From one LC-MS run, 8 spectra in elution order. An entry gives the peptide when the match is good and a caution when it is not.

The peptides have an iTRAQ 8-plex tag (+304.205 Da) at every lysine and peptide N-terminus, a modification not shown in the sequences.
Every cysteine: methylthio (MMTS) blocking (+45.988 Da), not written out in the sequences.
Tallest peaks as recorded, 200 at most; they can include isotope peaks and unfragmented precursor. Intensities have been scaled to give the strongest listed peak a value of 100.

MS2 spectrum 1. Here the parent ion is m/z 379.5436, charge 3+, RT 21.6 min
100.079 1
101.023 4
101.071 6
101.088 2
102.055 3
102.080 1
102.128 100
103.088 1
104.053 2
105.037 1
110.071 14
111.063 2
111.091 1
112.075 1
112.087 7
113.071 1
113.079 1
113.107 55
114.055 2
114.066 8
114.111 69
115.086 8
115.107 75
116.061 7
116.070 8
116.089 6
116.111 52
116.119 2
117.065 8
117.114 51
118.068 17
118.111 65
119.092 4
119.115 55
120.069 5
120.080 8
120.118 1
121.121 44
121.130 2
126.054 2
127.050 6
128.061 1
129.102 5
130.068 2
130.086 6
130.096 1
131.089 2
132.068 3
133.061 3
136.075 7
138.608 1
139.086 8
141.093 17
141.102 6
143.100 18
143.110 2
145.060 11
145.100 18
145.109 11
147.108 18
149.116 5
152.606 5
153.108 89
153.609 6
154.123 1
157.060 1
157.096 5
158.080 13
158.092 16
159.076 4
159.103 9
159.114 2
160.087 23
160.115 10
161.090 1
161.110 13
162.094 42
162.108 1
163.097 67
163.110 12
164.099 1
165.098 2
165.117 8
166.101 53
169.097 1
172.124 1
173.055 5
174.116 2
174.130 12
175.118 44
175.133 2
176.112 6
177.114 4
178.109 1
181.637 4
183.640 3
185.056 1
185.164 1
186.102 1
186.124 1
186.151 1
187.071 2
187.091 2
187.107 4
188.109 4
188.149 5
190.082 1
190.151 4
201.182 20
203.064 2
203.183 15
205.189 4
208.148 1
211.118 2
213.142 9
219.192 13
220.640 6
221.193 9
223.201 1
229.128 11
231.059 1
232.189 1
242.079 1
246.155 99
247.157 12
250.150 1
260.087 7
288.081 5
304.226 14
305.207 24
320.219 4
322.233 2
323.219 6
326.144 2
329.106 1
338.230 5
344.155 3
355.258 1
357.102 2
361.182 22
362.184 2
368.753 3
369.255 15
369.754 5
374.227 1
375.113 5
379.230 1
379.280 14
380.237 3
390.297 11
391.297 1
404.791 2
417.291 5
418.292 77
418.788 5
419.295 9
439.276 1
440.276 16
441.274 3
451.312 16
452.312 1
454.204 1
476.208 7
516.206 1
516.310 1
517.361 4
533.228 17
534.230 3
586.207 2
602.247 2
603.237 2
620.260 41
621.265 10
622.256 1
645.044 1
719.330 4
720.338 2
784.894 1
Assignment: LVSGDDAR
Est. probability: 0.99
Competing matches: n/a
Mods: only the fixed ones; Intensity explained: 46%; Neutral mass: 1135.609 Da
Fragment ions: 246.155 = y2; 418.292 = b1; 115.107 = reporter; 114.111 = reporter; 118.111 = reporter; 119.115 = reporter; 113.107 = reporter; 116.111 = reporter; 117.114 = reporter; 121.121 = reporter; 175.118 = y1; 620.260 = y6; 361.182 = y3; 533.228 = y5; 158.092 = y1-NH3; 247.157 = y2 13C; 390.297 = a1; 229.128 = y2-NH3; 621.265 = y6 13C; 419.295 = b1 13C; 112.087 = imm R-NH3; 260.087 = SGD internal; 476.208 = y4; 375.113 = SGDD internal; 288.081 = GDD internal; 517.361 = b2; 719.330 = y7; 344.155 = y3-NH3; 534.230 = y5 13C; 362.184 = y3 13C; 720.338 = y7 13C; 602.247 = y6-H2O; 116.119 = reporter; 603.237 = y6-NH3; 516.206 = y5-NH3; 391.297 = a1 13C; 120.118 = reporter

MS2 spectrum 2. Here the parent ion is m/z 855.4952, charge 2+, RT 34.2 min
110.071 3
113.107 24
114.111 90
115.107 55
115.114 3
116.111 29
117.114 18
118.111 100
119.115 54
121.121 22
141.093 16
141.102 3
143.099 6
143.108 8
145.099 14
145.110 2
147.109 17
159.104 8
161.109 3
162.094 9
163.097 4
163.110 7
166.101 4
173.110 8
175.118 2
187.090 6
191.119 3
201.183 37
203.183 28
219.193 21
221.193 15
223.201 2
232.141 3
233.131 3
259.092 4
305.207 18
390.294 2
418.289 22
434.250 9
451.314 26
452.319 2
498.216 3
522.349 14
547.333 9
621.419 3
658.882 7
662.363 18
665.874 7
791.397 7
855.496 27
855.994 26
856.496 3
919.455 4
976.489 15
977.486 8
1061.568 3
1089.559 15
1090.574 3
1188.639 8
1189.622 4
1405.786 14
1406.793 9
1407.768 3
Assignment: LEDEQGLVAK
Est. probability: 0.99
Competing matches: n/a
Mods: only the fixed ones; Intensity explained: 62%; Neutral mass: 1708.976 Da
Fragment ions: 118.111 = reporter; 114.111 = reporter; 115.107 = reporter; 119.115 = reporter; 116.111 = reporter; 451.314 = y1; 113.107 = reporter; 418.289 = b1; 121.121 = reporter; 305.207 = intact tag; 662.363 = b3; 117.114 = reporter; 976.489 = b6; 1089.559 = b7; 522.349 = y2; 547.333 = b2; 1188.639 = b8; 977.486 = b6 13C; 791.397 = b4; 919.455 = b5; 115.114 = reporter; 621.419 = y3; 1061.568 = a7; 390.294 = a1; 452.319 = y1 13C

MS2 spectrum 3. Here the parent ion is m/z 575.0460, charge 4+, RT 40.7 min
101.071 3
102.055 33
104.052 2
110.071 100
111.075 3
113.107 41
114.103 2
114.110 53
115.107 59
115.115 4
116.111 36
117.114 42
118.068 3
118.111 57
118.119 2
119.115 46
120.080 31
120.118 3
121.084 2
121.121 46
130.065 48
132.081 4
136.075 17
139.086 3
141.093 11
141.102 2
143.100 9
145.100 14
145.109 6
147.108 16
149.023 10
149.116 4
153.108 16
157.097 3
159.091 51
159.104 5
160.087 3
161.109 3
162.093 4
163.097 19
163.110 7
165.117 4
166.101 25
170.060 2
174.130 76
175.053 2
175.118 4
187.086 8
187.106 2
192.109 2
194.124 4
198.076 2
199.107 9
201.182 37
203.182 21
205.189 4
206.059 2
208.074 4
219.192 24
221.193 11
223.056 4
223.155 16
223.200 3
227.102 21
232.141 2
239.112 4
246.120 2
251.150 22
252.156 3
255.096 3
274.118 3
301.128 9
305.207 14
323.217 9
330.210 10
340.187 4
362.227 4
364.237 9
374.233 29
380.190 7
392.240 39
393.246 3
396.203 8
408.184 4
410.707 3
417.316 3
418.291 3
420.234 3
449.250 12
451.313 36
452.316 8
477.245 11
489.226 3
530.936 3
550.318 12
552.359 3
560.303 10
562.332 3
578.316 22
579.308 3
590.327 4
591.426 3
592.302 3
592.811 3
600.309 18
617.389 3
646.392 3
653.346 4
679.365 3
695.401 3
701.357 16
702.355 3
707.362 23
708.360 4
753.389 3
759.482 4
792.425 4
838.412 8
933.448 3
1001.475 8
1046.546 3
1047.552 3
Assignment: SWEPELHIYHTCK
Est. probability: 0.99
Competing matches: n/a
Mods: only the fixed ones; Intensity explained: 55%; Source protein: Protein-L-isoaspartate(D-aspartate) O-methyltransferase (Pcmt1, A0A0V1FCW9); Protein positions: 317-329; Neutral mass: 2296.155 Da
Fragment ions: 110.071 = imm H; 115.107 = reporter; 118.111 = reporter; 114.110 = reporter; 159.091 = imm W; 119.115 = reporter; 121.121 = reporter; 117.114 = reporter; 113.107 = reporter; 392.240 = b1; 451.313 = y1; 116.111 = reporter; 102.055 = imm E; 707.362 = b3; 578.316 = b2; 600.309 = y2; 136.075 = imm Y; 701.357 = y3; 305.207 = intact tag; 550.318 = a2; 477.245 = PELH internal; 560.303 = b2-H2O; 838.412 = y4; 452.316 = y1 13C; 1001.475 = y5; 380.190 = ELH internal; 115.115 = reporter; 708.360 = b3 13C; 590.327 = PELHI internal; 1046.546 = b6; 1047.552 = b6 13C; 933.448 = b5; 111.075 = imm H 13C; 393.246 = b1 13C; 679.365 = a3; 120.118 = reporter; 753.389 = PELHIY internal; 702.355 = y3 13C; 592.302 = b7(2+); 530.936 = y10(3+); 410.707 = y4-H2O(2+); 118.119 = reporter; 114.103 = reporter

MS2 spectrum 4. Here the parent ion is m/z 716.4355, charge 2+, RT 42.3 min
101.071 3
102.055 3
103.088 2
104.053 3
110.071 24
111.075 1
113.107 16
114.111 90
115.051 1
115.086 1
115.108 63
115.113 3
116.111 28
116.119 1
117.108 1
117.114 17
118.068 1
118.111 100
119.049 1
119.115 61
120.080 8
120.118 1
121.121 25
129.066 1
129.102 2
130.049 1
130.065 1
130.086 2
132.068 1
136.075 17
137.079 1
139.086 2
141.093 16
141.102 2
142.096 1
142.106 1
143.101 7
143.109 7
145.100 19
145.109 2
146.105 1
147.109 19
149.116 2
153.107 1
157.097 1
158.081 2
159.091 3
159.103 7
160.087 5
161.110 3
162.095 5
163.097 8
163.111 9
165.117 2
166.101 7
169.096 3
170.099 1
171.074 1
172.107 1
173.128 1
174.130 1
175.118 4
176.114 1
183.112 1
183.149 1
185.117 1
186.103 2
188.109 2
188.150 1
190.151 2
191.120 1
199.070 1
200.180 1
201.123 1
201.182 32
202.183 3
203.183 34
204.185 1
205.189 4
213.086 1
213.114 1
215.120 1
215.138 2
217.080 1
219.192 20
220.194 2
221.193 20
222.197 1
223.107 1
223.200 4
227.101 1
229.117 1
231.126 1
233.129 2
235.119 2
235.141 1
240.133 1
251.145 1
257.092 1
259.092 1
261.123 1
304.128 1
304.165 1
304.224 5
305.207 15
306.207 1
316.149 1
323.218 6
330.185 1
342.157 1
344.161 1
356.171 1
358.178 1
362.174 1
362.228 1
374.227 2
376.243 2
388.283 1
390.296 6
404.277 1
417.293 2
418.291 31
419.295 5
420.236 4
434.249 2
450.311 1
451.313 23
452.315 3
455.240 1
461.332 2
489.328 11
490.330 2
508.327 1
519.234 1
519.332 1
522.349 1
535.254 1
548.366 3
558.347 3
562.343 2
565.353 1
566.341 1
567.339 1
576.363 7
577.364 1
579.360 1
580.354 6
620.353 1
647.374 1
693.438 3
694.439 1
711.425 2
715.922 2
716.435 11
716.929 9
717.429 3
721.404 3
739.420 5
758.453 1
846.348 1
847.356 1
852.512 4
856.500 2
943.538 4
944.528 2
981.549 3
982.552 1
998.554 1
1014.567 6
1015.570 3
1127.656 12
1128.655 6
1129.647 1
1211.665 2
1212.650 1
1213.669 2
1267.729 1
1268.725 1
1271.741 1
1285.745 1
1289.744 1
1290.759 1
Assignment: LASYIEK
Est. probability: 0.50
Competing matches: LASYLEK [0.50]
Leucine and isoleucine cannot be told apart here.
Neutral mass: 1430.856 Da
Fragment ions under the best match: 118.111 = reporter; 114.111 = reporter; 115.108 = reporter; 119.115 = reporter; 418.291 = b1; 116.111 = reporter; 121.121 = reporter; 451.313 = y1; 117.114 = reporter; 136.075 = imm Y; 113.107 = reporter; 489.328 = b2; 716.435 = prec(2+); 576.363 = b3; 1014.567 = y6; 390.296 = a1; 580.354 = y2; 739.420 = b4; 419.295 = b1 13C; 852.512 = b5; 943.538 = y5; 420.236 = y4-NH3(2+); 693.438 = y3; 102.055 = imm E; 721.404 = b4-H2O; 115.113 = reporter; 981.549 = b6; 548.366 = a3; 452.315 = y1 13C; 558.347 = b3-H2O; 1015.570 = y6 13C; 711.425 = a4; 856.500 = y4; 490.330 = b2 13C; 461.332 = a2; 562.343 = y2-H2O; 117.108 = reporter; 120.118 = reporter; 694.439 = y3 13C; 982.552 = b6 13C; 116.119 = reporter; 577.364 = b3 13C; 137.079 = imm Y 13C

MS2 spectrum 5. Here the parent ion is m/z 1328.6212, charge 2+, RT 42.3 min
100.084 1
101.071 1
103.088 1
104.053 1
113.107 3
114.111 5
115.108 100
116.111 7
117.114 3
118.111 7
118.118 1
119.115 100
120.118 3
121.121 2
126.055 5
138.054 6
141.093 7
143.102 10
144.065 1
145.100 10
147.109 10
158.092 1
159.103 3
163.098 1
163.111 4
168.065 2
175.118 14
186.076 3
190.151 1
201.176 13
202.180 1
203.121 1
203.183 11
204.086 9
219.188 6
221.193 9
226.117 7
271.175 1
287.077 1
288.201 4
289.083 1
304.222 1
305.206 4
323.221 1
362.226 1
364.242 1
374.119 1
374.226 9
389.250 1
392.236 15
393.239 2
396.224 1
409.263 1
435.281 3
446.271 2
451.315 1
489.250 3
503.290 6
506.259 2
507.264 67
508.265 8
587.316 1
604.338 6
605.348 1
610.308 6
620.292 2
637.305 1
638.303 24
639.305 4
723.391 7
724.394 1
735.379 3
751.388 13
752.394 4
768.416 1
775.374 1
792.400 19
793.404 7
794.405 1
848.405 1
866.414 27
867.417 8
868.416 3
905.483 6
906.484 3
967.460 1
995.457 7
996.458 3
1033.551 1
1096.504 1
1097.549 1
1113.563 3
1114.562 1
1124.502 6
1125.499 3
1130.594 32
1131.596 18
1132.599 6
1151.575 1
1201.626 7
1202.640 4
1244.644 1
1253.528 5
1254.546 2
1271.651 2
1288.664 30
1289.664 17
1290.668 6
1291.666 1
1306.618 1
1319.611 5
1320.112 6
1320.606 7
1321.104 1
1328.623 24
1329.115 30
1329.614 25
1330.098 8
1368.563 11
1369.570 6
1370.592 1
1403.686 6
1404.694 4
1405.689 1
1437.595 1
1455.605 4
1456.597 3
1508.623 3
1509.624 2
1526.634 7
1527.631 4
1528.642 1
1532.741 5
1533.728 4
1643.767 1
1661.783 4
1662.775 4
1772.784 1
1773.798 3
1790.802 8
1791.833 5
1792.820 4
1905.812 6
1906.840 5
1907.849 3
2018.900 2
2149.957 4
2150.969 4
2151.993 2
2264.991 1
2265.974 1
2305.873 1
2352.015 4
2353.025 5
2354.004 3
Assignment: SDMIDEEEDSAPQIGMTGGTLR
Est. probability: 0.99
Competing matches: n/a
Mods: only the fixed ones; Intensity explained: 82%; Source protein: Uncharacterized protein (T4B_3451, A0A0V1IHH8); Protein positions: 266-287; Neutral mass: 2655.228 Da
Fragment ions: 115.108 = reporter; 119.115 = reporter; 507.264 = b2; 1130.594 = y11; 1288.664 = y13; 1329.115 = prec(2+) 13C; 866.414 = b5; 1329.614 = prec(2+) 13C2; 1328.623 = prec(2+); 638.303 = b3; 792.400 = y8; 1131.596 = y11 13C; 1289.664 = y13 13C; 392.236 = b1; 175.118 = y1; 751.388 = b4; 1368.563 = b9; 867.417 = b5 13C; 1790.802 = y17; 508.265 = b2 13C; 995.457 = b6; 116.111 = reporter; 1201.626 = y12; 118.111 = reporter; 226.117 = PQ internal; 1320.606 = prec-H2O(2+) 13C2; 793.404 = y8 13C; 723.391 = a4; 1526.634 = b11; 1369.570 = b9 13C; 1290.668 = y13 13C2; 905.483 = y9; 1403.686 = y14; 1132.599 = y11 13C2; 604.338 = y6; 1320.112 = prec-H2O(2+) 13C; 1124.502 = b7; 503.290 = y5; 1905.812 = y18; 610.308 = a3; 1253.528 = b8; 1319.611 = prec-H2O(2+); 114.111 = reporter; 1532.741 = y15; 2353.025 = b20-NH3 13C; 1404.694 = y14 13C; 639.305 = b3 13C; 1661.783 = y16; 2149.957 = y20; 752.394 = b4 13C; 1662.775 = y16 13C; 1527.631 = b11 13C; 288.201 = y2; 2150.969 = y20 13C; 1455.605 = b10; 1202.640 = y12 13C; 2352.015 = b20-NH3; 1508.623 = b11-H2O; 489.250 = b2-H2O; 1113.563 = y11-NH3; 906.484 = y9 13C; 1773.798 = y17-NH3; 113.107 = reporter; 1456.597 = b10 13C; 735.379 = y7; 117.114 = reporter; 868.416 = b5 13C2; 1125.499 = b7 13C; 120.118 = reporter; 996.458 = b6 13C; 1509.624 = b11-H2O 13C; 1271.651 = y13-NH3; 393.239 = b1 13C; 121.121 = reporter; 620.292 = b3-H2O; 446.271 = y4; 2018.900 = y19; 1033.551 = y10; 1405.689 = y14 13C2; 794.405 = y8 13C2; 271.175 = y2-NH3; 1772.784 = y17-H2O; 775.374 = y8-NH3; 848.405 = b5-H2O; 1321.104 = prec-H2O(2+) 13C3; 2264.991 = y21; 1114.562 = y11-NH3 13C; 396.224 = PQIG internal; 587.316 = y6-NH3; 1096.504 = a7; 1437.595 = b10-H2O; 1643.767 = y16-H2O; 1528.642 = b11 13C2; 724.394 = a4 13C; 104.053 = imm M; 364.242 = a1; 118.118 = reporter; 967.460 = a6; 1291.666 = y13 13C3; 389.250 = y3; 374.119 = DEE internal; 158.092 = y1-NH3; 101.071 = imm Q

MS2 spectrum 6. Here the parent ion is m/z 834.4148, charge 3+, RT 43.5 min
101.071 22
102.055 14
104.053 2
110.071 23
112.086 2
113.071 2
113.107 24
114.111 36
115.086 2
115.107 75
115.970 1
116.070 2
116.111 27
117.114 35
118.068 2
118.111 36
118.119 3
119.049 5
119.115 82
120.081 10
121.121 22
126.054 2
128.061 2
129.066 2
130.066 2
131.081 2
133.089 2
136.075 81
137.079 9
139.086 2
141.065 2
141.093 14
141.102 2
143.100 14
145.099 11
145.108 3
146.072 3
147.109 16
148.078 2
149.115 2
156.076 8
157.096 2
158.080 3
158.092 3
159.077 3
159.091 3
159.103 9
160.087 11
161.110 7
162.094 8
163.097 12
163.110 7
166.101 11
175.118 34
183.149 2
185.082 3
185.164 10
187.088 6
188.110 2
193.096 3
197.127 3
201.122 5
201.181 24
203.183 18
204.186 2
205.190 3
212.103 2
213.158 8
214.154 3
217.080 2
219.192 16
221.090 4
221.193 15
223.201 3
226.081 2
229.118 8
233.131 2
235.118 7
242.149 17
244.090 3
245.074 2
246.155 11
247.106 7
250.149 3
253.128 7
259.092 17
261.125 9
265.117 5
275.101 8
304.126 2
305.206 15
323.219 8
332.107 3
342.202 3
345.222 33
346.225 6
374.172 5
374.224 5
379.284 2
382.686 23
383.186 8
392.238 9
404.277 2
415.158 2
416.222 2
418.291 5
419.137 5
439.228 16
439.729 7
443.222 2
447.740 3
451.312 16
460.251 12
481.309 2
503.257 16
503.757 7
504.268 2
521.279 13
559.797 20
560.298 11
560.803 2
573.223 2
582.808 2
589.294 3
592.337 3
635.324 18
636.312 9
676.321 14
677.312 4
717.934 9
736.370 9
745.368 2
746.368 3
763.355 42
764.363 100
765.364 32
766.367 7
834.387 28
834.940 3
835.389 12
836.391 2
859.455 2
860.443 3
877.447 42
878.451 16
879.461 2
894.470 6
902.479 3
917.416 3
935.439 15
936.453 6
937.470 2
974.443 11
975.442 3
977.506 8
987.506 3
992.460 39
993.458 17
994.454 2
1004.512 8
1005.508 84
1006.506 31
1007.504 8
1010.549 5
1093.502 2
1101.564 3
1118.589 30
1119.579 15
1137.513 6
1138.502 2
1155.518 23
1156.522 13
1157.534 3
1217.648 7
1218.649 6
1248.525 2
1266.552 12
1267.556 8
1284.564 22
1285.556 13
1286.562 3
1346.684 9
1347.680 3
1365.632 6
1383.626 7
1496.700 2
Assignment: SENELQLVEYGTASSEDVAR
Est. probability: 0.99
Competing matches: n/a
Mods: only the fixed ones; Intensity explained: 66%; Neutral mass: 2500.223 Da
Fragment ions: 764.363 = b4; 1005.508 = b6; 119.115 = reporter; 136.075 = imm Y; 115.107 = reporter; 877.447 = b5; 763.355 = y7; 992.460 = y10; 118.111 = reporter; 114.111 = reporter; 117.114 = reporter; 175.118 = y1; 345.222 = y3; 765.364 = b4 13C; 1006.506 = b6 13C; 1118.589 = b7; 116.111 = reporter; 113.107 = reporter; 1155.518 = y11; 1284.564 = y12; 101.071 = imm Q; 121.121 = reporter; 635.324 = b3; 993.458 = y10 13C; 242.149 = LQ internal; 878.451 = b5 13C; 935.439 = y9; 676.321 = y6; 102.055 = imm E; 521.279 = b2; 1156.522 = y11 13C; 1266.552 = y12-H2O; 460.251 = y4; 974.443 = y10-H2O; 246.155 = y2; 185.164 = LV-CO internal; 137.079 = imm Y 13C; 1346.684 = b9; 736.370 = a4; 392.238 = b1; 1007.504 = b6 13C2; 1267.556 = y12-H2O 13C; 977.506 = a6; 213.158 = LV internal; 229.118 = VE internal; 1383.626 = y13; 1217.648 = b8; 766.367 = b4 13C2; 346.225 = y3 13C; 1137.513 = y11-H2O; 1218.649 = b8 13C; 1365.632 = y13-H2O; 201.122 = VE-CO internal; 419.137 = SSED internal; 221.090 = YG internal; 159.077 = GT internal; 860.443 = b5-NH3; 1157.534 = y11 13C2; 214.154 = LQ-CO internal; 746.368 = b4-H2O; 332.107 = SED internal; 917.416 = y9-H2O; 193.096 = YG-CO internal; 342.202 = LVE internal; 975.442 = y10-H2O 13C; 589.294 = y5; 987.506 = b6-H2O; 158.092 = y1-NH3; 1101.564 = b7-NH3; 244.090 = EN internal; 1347.680 = b9 13C; 118.119 = reporter; 1138.502 = y11-NH3; 994.454 = y10 13C2; 226.081 = EN-H2O internal; 1496.700 = y14; 879.461 = b5 13C2; 859.455 = b5-H2O; 443.222 = y4-NH3; 131.081 = GT-CO internal; 112.086 = imm R-NH3; 217.080 = SE internal; 245.074 = ED internal; 141.065 = GT-H2O internal

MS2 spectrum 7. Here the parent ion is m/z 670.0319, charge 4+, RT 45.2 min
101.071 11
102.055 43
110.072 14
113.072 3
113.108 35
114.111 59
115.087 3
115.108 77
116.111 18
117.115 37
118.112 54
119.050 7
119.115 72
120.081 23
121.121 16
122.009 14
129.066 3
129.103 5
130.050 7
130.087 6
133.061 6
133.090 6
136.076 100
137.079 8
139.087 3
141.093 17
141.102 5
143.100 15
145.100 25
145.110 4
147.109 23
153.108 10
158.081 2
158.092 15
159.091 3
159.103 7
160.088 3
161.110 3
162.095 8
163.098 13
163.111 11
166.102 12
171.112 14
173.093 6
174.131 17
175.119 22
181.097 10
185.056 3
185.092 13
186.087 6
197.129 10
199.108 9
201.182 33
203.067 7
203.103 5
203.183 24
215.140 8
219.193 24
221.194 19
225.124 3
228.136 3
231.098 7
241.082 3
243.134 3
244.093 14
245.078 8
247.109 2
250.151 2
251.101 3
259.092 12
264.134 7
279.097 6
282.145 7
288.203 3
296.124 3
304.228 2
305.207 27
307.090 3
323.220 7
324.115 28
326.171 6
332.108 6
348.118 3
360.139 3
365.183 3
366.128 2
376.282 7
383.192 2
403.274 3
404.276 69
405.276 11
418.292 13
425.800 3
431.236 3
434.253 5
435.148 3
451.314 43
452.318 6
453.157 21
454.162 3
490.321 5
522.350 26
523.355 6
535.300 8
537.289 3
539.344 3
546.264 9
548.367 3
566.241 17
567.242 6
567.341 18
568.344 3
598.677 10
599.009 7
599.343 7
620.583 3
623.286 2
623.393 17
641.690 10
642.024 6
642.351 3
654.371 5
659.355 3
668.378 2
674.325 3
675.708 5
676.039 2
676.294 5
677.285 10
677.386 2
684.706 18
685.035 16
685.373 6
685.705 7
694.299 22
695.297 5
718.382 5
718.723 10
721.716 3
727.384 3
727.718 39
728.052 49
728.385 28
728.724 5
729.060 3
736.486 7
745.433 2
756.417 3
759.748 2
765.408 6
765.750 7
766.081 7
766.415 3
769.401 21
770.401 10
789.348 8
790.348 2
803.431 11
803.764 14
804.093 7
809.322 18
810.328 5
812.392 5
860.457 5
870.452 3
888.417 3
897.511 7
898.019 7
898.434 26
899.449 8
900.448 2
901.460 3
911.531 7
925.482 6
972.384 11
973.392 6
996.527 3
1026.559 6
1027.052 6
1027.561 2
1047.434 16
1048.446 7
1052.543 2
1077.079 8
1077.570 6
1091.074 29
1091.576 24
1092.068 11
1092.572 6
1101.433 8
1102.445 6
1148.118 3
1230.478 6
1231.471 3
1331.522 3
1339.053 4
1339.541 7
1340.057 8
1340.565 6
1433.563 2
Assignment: VYSDECPTTTEEYDQIECR
Est. probability: 0.99
Competing matches: n/a
Mods: only the fixed ones; Intensity explained: 43%; Neutral mass: 2676.098 Da
Fragment ions: 136.076 = imm Y; 115.108 = reporter; 119.115 = reporter; 404.276 = b1; 114.111 = reporter; 118.112 = reporter; 102.055 = imm E; 117.115 = reporter; 113.108 = reporter; 324.115 = y2; 898.434 = b5; 694.299 = y5; 175.119 = y1; 453.157 = y3; 769.401 = b4; 567.341 = b2; 809.322 = y6; 116.111 = reporter; 566.241 = y4; 121.121 = reporter; 1047.434 = b6; 158.092 = y1-NH3; 101.071 = imm Q; 972.384 = y7; 405.276 = b1 13C; 677.285 = y5-NH3; 770.401 = b4 13C; 1101.433 = y8; 137.079 = imm Y 13C; 1048.446 = b6 13C; 376.282 = a1; 332.108 = SDE internal; 1102.445 = y8 13C; 1230.478 = y9; 973.392 = y7 13C; 567.242 = y4 13C; 810.328 = y6 13C; 695.297 = y5 13C; 654.371 = b3; 676.294 = y5-H2O; 1339.053 = prec(2+); 307.090 = y2-NH3; 454.162 = y3 13C; 435.148 = y3-H2O; 1231.471 = y9 13C; 348.118 = YSD-H2O internal; 568.344 = b2 13C; 539.344 = a2; 870.452 = a5; 360.139 = TEE internal; 1331.522 = y10; 366.128 = YSD internal

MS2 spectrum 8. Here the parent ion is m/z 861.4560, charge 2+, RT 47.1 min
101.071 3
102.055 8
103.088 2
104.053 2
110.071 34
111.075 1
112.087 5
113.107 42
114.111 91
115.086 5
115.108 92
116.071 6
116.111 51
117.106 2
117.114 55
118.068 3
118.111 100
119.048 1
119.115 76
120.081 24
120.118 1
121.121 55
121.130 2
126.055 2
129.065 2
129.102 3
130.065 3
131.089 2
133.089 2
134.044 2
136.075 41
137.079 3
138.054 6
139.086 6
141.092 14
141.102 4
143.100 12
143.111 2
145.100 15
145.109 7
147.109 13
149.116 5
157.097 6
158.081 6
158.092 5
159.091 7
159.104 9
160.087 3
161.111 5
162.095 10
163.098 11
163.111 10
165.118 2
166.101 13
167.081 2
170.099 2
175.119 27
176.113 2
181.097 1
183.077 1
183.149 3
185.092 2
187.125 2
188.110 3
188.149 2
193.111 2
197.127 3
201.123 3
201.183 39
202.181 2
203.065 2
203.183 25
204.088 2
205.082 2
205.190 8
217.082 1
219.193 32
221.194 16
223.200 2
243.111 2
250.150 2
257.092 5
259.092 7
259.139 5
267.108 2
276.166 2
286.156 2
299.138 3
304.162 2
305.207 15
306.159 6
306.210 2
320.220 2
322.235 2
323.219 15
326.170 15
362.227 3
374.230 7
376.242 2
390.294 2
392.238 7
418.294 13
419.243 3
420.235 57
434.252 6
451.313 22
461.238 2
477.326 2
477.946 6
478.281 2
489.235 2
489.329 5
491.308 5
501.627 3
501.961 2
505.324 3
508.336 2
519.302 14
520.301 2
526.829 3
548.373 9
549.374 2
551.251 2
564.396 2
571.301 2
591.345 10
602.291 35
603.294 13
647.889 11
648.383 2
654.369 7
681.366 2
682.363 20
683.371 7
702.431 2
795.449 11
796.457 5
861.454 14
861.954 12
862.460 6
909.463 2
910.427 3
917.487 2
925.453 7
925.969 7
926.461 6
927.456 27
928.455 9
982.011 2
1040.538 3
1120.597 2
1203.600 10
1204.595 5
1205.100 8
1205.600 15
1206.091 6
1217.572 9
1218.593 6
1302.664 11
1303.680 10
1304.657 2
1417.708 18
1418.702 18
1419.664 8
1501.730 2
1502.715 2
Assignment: DVYIPLDYYTR
Est. probability: 0.99
Competing matches: n/a
Mods: only the fixed ones; Intensity explained: 56%; Source protein: Serine/arginine-rich splicing factor 12 (SRSF12, A0A0V1JET0); Protein positions: 43-53; Neutral mass: 1720.897 Da
Fragment ions: 118.111 = reporter; 115.108 = reporter; 114.111 = reporter; 119.115 = reporter; 420.235 = b1; 117.114 = reporter; 121.121 = reporter; 116.111 = reporter; 113.107 = reporter; 136.075 = imm Y; 602.291 = y4; 175.119 = y1; 927.456 = y7; 682.363 = b3; 326.170 = PLD internal; 861.454 = prec(2+); 519.302 = b2; 603.294 = y4 13C; 861.954 = prec(2+) 13C; 795.449 = b4; 1302.664 = y10; 1203.600 = y9; 928.455 = y7 13C; 654.369 = a3; 392.238 = a1; 683.371 = b3 13C; 862.460 = prec(2+) 13C2; 491.308 = a2; 259.139 = y2-NH3; 1204.595 = y9 13C; 112.087 = imm R-NH3; 796.457 = b4 13C; 158.092 = y1-NH3; 1040.538 = y8; 910.427 = y7-NH3; 137.079 = imm Y 13C; 276.166 = y2; 489.235 = PLDY internal; 1120.597 = b7; 117.106 = reporter; 120.118 = reporter

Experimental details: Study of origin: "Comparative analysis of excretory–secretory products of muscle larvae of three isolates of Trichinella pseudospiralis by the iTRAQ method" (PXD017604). The origin of the sample is Trichinella pseudospiralis. Excretory-secretory products of muscle larvae from three geographic isolates of Trichinella pseudospiralis (Russia, USA, Australia) were compared by iTRAQ-based quantitative proteomics. Each isolate was labelled with two iTRAQ channels, and all six were pooled, so every run holds all isolates. Conditions of this sample: material: excretory-secretory products of muscle larvae; time: muscle larva stage; isolates mixed: USA, Australia, Russia (2 channels each). The peptides result from digestion with trypsin. The data come from Q Exactive.